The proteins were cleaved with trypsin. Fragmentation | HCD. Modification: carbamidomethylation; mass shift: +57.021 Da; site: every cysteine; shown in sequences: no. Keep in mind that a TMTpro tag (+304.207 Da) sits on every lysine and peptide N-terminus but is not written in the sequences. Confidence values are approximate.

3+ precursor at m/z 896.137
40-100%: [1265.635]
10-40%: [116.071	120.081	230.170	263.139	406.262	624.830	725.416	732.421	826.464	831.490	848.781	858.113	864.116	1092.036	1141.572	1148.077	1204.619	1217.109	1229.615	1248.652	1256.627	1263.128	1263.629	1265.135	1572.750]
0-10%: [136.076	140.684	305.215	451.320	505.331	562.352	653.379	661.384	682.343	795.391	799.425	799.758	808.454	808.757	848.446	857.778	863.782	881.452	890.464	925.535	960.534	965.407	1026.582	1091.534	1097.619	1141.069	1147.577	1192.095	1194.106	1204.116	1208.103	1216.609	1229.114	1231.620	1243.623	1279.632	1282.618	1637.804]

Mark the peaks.
y10++ 624.830
y1 116.071
imm. F 120.081
b5 826.464
y10 1248.652
b4 725.416
b18-NH3++ M+1 1148.077
y2 263.139
y20++ M+1 1141.572
b19-NH3++ M+1 1204.619
y19++ M+1 1092.036
b1 406.262
y13-NH3 1572.750
b3 562.352
b18-NH3++ 1147.577
imm. Y 136.076
b13++ 848.446
y20++ 1141.069
precursor-NH3+++ 890.464
b2 505.331
b6 925.535
b5-H2O 808.454
b7 1026.582
y19++ 1091.534
y13++ 795.391
y10-NH3 1231.620
b19-NH3++ 1204.116
b8 1097.619
intact tag 305.215
y11++ 682.343

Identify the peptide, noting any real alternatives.
1. TVGYTVTAPEDTRRICEGLFP [secure]

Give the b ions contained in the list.
b1, b2, b3, b4, b5, b6, b7, b8 and b13.

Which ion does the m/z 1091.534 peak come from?
m/z 1091.534: y19++, the last 19 residues (GYTVTAPEDTRRICEGLFP), charge 2+.